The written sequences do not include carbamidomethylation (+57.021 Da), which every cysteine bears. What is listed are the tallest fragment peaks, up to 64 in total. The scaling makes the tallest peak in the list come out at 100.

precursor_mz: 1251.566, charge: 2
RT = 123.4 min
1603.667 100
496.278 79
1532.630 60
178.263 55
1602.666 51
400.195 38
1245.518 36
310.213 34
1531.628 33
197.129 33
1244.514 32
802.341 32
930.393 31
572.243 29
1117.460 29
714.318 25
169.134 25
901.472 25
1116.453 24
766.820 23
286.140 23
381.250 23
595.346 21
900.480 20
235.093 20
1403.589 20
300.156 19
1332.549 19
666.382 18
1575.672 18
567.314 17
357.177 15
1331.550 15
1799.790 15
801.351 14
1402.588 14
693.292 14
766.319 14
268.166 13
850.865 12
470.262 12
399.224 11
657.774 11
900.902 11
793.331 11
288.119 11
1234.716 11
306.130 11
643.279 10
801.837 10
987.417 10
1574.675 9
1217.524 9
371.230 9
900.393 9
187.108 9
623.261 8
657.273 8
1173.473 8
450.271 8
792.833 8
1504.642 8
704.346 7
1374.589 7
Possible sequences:
1. RGADGDAASEGEGASAEAPVLADVASE, probability 99%
Modified residues: none; Molecular formula: C100H160N30O45; Monoisotopic mass: 2501.1154 Da; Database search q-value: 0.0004; Protein's organism: Rhizobium etli; Precursor neutral mass: 2501.117 Da
Peak assignments:
m/z 235.093: y2
m/z 268.166: internal APV
m/z 286.140: internal ADV
m/z 288.119: y3-18
m/z 300.156: internal LAD
m/z 306.130: y3
m/z 310.213: internal PVL
m/z 357.177: internal ADVA
m/z 381.250: internal APVL
m/z 399.224: internal VLAD
m/z 400.195: b4
m/z 496.278: internal PVLAD
m/z 572.243: b6
m/z 595.346: internal PVLADV
m/z 643.279: b7
m/z 657.273: b15-18^2
m/z 657.774: b15-18^2+i
m/z 704.346: y7
m/z 714.318: b8
m/z 766.319: b17^2
m/z 766.820: b17^2+i
m/z 792.833: b18-18^2
m/z 793.331: b18-18^2+i
m/z 801.351: b9
m/z 801.837: b18^2
m/z 930.393: b10
m/z 987.417: b11
m/z 1116.453: b12
m/z 1117.460: b12+i
m/z 1173.473: b13
m/z 1244.514: b14
m/z 1245.518: b14+i
m/z 1331.550: b15
m/z 1332.549: b15+i
m/z 1374.589: a16
m/z 1402.588: b16
m/z 1403.589: b16+i
m/z 1531.628: b17
m/z 1532.630: b17+i
m/z 1574.675: a18
m/z 1602.666: b18

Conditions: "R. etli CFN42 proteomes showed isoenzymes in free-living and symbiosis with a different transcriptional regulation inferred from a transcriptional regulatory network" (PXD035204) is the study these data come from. The origin of the sample is Rhizobium etli CFN 42. Sample details: strain: CFN42; material: free-living cells; setting: free-living culture; time: 6 h growth; medium: minimal medium with ammonium chloride and succinate. Digestion of the proteins employed trypsin. Mass spectrometer LTQ, fragmentation HCD.